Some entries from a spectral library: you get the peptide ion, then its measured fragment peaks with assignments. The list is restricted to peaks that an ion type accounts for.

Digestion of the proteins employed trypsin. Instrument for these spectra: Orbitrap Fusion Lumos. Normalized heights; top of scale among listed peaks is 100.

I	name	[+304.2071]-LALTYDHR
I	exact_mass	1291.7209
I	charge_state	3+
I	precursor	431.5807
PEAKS
110.071 ... 6 imm(H)
136.075 ... 13 imm(Y)
175.119 ... 16 y1
253.092 ... 2 int DH
286.632 ... 2 y4-H2O 2+
287.123 ... 2 y4-NH3 2+
294.167 ... 6 y2-H2O
295.151 ... 5 y2-NH3
295.637 ... 3 y4 2+
305.213 ... 9 whole tag
312.177 ... 86 y2
337.155 ... 3 y5-H2O 2+
346.161 ... 3 y5 2+
390.303 ... 13 a1
418.298 ... 65 b1
427.204 ... 15 y3
461.340 ... 7 a2
489.335 ... 100 b2
572.257 ... 2 y4-H2O
573.238 ... 2 y4-NH3
574.424 ... 5 a3
590.266 ... 18 y4
602.418 ... 24 b3
673.303 ... 4 y5-H2O
674.293 ... 2 y5-NH3
685.454 ... 4 b4-H2O
691.314 ... 25 y5
703.463 ... 5 b4
786.388 ... 2 y6-H2O
804.399 ... 3 y6
857.426 ... 1 y7-H2O
875.440 ... 1 y7
$$$$
Posterior probability: 99%

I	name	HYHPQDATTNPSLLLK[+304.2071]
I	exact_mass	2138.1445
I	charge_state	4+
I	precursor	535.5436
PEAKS
301.129 ... 12 b2
305.214 ... 4 whole tag
332.153 ... 5 b5 2+
389.666 ... 19 b6 2+
420.177 ... 29 b3-H2O
425.185 ... 24 b7 2+
438.187 ... 18 b3
451.320 ... 100 y1
466.703 ... 25 b8-H2O 2+
475.708 ... 17 b8 2+
517.227 ... 28 b4-H2O
564.404 ... 77 y2
574.248 ... 34 b10-H2O 2+
583.253 ... 45 b10 2+
666.291 ... 14 b12-H2O 2+
677.487 ... 24 y3
778.323 ... 6 b6
790.571 ... 5 y4
831.355 ... 2 b7-H2O
849.367 ... 9 b7
932.395 ... 4 b8-H2O
950.409 ... 7 b8
1033.448 ... 7 b9-H2O
1051.456 ... 4 b9
1165.496 ... 16 b10
$$$$
Posterior probability: 99%